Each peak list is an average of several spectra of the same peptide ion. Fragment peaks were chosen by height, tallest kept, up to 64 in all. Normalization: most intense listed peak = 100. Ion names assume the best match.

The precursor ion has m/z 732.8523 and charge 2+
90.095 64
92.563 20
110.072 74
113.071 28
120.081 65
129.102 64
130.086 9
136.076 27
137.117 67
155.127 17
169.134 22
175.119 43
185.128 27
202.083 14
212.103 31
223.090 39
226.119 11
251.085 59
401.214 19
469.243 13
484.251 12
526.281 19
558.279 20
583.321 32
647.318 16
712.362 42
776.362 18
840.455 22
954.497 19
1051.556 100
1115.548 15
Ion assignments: 175.119 is y1; 401.214 is y3; 647.318 is y5; 776.362 is y6; 1115.548 is y9; 558.279 is y9++; 251.085 is b2; 484.251 is y4-CH4SO; 583.321 is y5-CH4SO; 712.362 is y6-CH4SO; 840.455 is y7-CH4SO; 954.497 is y8-CH4SO; 1051.556 is y9-CH4SO; 526.281 is y9-CH4SO++; 223.090 is a2; 469.243 is int PNKE; 120.081 is imm. F
Possible peptides:
1) FCVPNKEVM(+15.99)PER, probability 0.99
PTMs: oxidation on M9 | Molecular formula: C63H101N17O19S2 | Calculated mass: 1463.6901 Da | Bonds covered: 6 of 11 | Protein's organism: Escherichia coli

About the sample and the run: Sample organism: Escherichia coli. Fragmented using HCD.